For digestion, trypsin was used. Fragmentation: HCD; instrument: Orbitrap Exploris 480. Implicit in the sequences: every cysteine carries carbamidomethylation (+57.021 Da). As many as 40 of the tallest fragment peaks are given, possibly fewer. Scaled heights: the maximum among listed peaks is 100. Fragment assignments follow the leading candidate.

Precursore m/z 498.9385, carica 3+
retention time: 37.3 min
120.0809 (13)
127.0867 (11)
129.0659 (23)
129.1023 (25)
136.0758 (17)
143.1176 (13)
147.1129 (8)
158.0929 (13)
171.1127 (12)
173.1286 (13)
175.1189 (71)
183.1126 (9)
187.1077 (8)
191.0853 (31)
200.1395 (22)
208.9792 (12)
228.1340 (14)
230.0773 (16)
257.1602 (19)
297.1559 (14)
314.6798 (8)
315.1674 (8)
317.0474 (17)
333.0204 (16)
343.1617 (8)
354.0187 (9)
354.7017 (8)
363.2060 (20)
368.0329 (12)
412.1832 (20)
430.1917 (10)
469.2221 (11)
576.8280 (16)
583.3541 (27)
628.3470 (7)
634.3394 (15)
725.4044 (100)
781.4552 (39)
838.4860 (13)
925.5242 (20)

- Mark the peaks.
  {"175.1189": "y1 +R", "628.3470": "y5", "314.6798": "y5++", "725.4044": "y6 +P", "363.2060": "y6++", "838.4860": "y7 +I", "925.5242": "y8 +S", "576.8280": "y11++ +GGL", "634.3394": "y12++ +D", "129.0659": "b2 +GA", "228.1340": "b3 +V", "343.1617": "b4 +D", "158.0929": "y1-NH3", "200.1395": "a3", "315.1674": "a4", "143.1176": "internal AV-CO", "171.1127": "internal AV", "230.0773": "internal DGG"}

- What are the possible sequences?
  {"GAVDGGLSIPHSTKR": "very high, 99%"}